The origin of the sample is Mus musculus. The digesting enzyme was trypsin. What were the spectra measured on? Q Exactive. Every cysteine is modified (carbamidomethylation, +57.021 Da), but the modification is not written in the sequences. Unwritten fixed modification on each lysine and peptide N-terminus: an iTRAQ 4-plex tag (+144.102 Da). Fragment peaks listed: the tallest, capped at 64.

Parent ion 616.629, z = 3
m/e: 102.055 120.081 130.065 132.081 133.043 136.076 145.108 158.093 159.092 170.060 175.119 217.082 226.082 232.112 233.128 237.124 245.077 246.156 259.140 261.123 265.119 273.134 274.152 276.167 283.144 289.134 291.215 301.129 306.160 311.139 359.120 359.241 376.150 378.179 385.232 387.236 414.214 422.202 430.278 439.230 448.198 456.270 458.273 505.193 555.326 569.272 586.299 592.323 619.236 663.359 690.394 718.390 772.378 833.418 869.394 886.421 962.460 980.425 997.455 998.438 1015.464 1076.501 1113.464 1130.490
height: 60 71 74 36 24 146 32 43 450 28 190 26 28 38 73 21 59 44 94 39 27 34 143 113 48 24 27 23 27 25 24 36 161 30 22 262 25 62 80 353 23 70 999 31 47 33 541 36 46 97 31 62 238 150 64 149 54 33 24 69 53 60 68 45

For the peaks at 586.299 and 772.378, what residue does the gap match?
The match is tryptophan (W): gap 186.079, residue mass 186.079.

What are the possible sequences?
ELAPYDENWFYTR
Probability correct: 0.99

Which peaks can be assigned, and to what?
175.119 [y1] | 276.167 [y2] | 439.230 [y3] | 586.299 [y4] | 772.378 [y5] | 886.421 [y6] | 1015.464 [y7] | 1130.490 [y8] | 274.152 [b1] | 387.236 [b2] | 458.273 [b3] | 555.326 [b4] | 718.390 [b5] | 833.418 [b6] | 962.460 [b7] | 1076.501 [b8] | 158.093 [y1-NH3] | 259.140 [y2-NH3] | 422.202 [y3-NH3] | 569.272 [y4-NH3] | 378.179 [y5-NH3++] | 869.394 [y6-NH3] | 997.455 [y7-H2O] | 998.438 [y7-NH3] | 1113.464 [y8-NH3] | 246.156 [a1] | 359.241 [a2] | 430.278 [a3] | 690.394 [a5] | 217.082 [DE-CO internal] | 233.128 [PY-CO internal] | 237.124 [YT-CO internal] | 245.077 [DE internal] | 261.123 [PY internal] | 265.119 [YT internal] | 273.134 [NW-CO internal] | 283.144 [FY-CO internal] | 301.129 [NW internal] | 311.139 [FY internal] | 359.120 [DEN internal] | 376.150 [PYD internal] | 448.198 [NWF internal] | 505.193 [PYDE internal] | 619.236 [PYDEN internal] | 102.055 [imm(E)] | 120.081 [imm(F)] | 136.076 [imm(Y)] | 159.092 [imm(W)] | 145.108 [intact tag]

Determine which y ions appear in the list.
y1, y2, y3, y4, y5, y6, y7 and y8.

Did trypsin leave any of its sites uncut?
It has none.

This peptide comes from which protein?
Small ribosomal subunit protein eS19 (Rps19, Q9CZX8), residues 44 to 56.

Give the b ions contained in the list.
b1, b2, b3, b4, b5, b6, b7 and b8.